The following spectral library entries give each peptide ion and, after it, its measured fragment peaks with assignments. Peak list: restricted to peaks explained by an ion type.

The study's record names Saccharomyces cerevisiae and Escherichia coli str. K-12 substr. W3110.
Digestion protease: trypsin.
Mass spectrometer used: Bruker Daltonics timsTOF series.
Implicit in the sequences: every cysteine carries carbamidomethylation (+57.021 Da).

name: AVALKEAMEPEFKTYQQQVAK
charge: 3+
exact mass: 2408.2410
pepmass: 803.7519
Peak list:
573.339;6 "y5" / 612.371;3 "b6" / 724.877;2 "y12-H2O++" / 733.882;8 "y12++" / 773.394;3 "b14++" /
798.083;4 "parent-NH3+++" / 864.473;2 "y7" / 943.488;4 "b9" / 955.449;2 "y16-NH3++" / 965.502;11 "y8" /
1084.548;2 "y18++" / 1466.776;2 "y12" / 1708.834;3 "b15" / 1797.877;8 "y15" / 1926.910;7 "y16" /
2055.020;13 "y17" / 2239.137;16 "y19" / 2409.244;100 "parent"
Posterior probability: 99%

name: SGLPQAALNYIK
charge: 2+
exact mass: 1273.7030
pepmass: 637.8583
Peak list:
410.236;6 "int(LPQA)" / 423.261;9 "y3" / 452.245;7 "y8-NH3++" / 460.758;6 "y8++" / 483.251;6 "b5" /
509.289;100 "y9++" / 537.308;9 "y4" / 595.317;7 "int(PQAALN)" / 721.418;16 "y6" / 792.461;76 "y7" /
920.522;29 "y8" / 1000.543;9 "y9-NH3" / 1017.575;49 "y9"
Posterior probability: 99%